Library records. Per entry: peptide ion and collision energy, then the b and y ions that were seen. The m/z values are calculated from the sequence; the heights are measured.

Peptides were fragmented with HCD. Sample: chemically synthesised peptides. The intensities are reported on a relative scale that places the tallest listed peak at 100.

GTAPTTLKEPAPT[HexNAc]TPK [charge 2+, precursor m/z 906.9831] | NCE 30
147.113: 4 "y1"
244.166: 100 "y2"
345.213: 15 "y3"
529.262: 4 "b6"
642.346: 19 "b7"
746.393: 5 "y5"
792.430: 11 "y13++"
899.483: 43 "b9"
914.483: 20 "y7"
1043.526: 11 "y8"
1067.573: 37 "b11"
1171.620: 11 "y9"
1284.705: 5 "y10"

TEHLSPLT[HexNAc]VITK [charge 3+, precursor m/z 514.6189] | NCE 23
147.113: 9 "y1"
231.098: 8 "b2"
248.160: 34 "y2"
333.166: 5 "b6++"
361.245: 26 "y3"
368.156: 100 "b3"
460.313: 9 "y4"
481.241: 92 "b4"
568.273: 65 "b5"

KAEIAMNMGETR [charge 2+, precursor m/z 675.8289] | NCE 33
175.119: 11 "y1"
200.139: 16 "b2"
276.167: 29 "y2"
329.182: 17 "b3"
405.209: 1 "y3"
442.266: 12 "b4"
445.217: 2 "b8++"
462.231: 11 "y4"
513.303: 6 "b5"
593.271: 12 "y5"
644.344: 6 "b6"
707.314: 26 "y6"
838.355: 51 "y7"
909.392: 100 "y8"
946.448: 2 "b9"
1022.476: 49 "y9"
1075.491: 5 "b10"
1151.518: 49 "y10"
1222.555: 57 "y11"

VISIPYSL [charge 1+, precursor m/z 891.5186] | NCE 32
213.160: 25 "b2"
219.134: 9 "y2"
300.192: 40 "b3"
382.197: 10 "y3"
479.250: 100 "y4"
592.334: 4 "y5"

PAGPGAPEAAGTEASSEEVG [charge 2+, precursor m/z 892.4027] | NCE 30
169.097: 3 "b2"
175.108: 11 "y2"
226.119: 10 "b3"
304.150: 3 "y3"
323.171: 1 "b4"
380.193: 9 "b5"
451.230: 100 "b6"
548.283: 2 "b7"
677.325: 19 "b8"
748.362: 21 "b9"
819.400: 35 "b10"
876.421: 10 "b11"
977.469: 9 "b12"
1106.511: 19 "b13"
1177.548: 18 "b14"
1264.580: 12 "b15"
1333.575: 11 "y14"
1351.612: 3 "b16"
1480.655: 3 "b17"
1609.698: 7 "b18"

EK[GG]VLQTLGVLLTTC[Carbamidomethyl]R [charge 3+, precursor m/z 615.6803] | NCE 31
175.119: 7 "y1"
335.150: 9 "y2"
436.197: 26 "y3"
492.280: 24 "b8++"
537.245: 94 "y4"
541.814: 4 "b9++"
584.340: 5 "b4"
598.356: 7 "b10++"
650.329: 100 "y5"
712.399: 7 "b5"
763.413: 64 "y6"
813.446: 17 "b6"
862.482: 9 "y7"
919.503: 46 "y8"
926.531: 6 "b7"
983.552: 31 "b8"
1082.620: 23 "b9"
1195.704: 6 "b10"

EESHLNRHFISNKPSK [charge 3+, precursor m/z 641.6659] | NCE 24
147.113: 17 "y1"
234.145: 11 "y2"
259.092: 16 "b2"
331.198: 65 "y3"
433.709: 10 "b7++"
460.764: 14 "y8++"
483.183: 16 "b4"
502.239: 48 "b8++"
529.293: 14 "y9++"
575.773: 100 "b9++"
596.267: 11 "b5"
607.344: 13 "y10++"
632.315: 59 "b10++"
660.367: 46 "y6"
664.365: 48 "y11++"
720.907: 52 "y12++"
732.853: 19 "b12++"
773.452: 57 "y7"
789.437: 22 "y13++"
796.900: 63 "b13++"
832.953: 41 "y14++"
866.411: 8 "b7"
888.942: 29 "b15++"
920.520: 27 "y8"
1003.470: 10 "b8"

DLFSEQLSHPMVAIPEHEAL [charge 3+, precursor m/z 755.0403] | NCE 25
132.102: 3 "y1"
203.139: 1 "y2"
229.118: 60 "b2"
348.172: 5 "y6++"
376.187: 25 "b3"
404.714: 1 "y7++"
463.219: 9 "b4"
469.241: 6 "y4"
529.251: 2 "b9++"
592.261: 4 "b5"
603.813: 8 "y11++"
643.298: 1 "b11++"
672.342: 17 "y12++"
692.832: 3 "b12++"
695.336: 56 "y6"
715.858: 19 "y13++"
720.320: 4 "b6"
728.350: 4 "b13++"
772.401: 17 "y14++"
784.893: 2 "b14++"
808.420: 8 "y7"
833.404: 4 "b7"
836.430: 22 "y15++"
879.457: 12 "y8"
900.951: 28 "y16++"
920.436: 3 "b8"
944.467: 100 "y17++"
978.525: 4 "y9"
1018.001: 72 "y18++"
1057.495: 3 "b9"
1066.510: 1 "b19++"
1109.566: 1 "y10"
1206.619: 7 "y11"

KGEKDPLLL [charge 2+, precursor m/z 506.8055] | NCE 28
132.102: 10 "y1"
245.186: 36 "y2"
315.166: 4 "b3"
328.174: 3 "b6++"
384.716: 37 "b7++"
441.258: 100 "b8++"
443.261: 5 "b4"
455.323: 7 "y4"
558.288: 10 "b5"
570.350: 1 "y5"
655.341: 3 "b6"
698.445: 1 "y6"
768.425: 58 "b7"
827.487: 2 "y7"
881.509: 16 "b8"
884.509: 16 "y8"

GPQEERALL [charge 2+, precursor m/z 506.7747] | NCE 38
132.102: 18 "y1"
155.081: 47 "b2"
245.186: 5 "y2"
283.140: 8 "b3"
349.167: 5 "b6++"
384.685: 2 "b7++"
412.183: 3 "b4"
441.227: 3 "b8++"
472.324: 20 "y4"
478.264: 11 "y8++"
601.367: 52 "y5"
697.326: 14 "b6"
730.409: 100 "y6"
768.363: 19 "b7"
858.468: 98 "y7"
881.448: 5 "b8"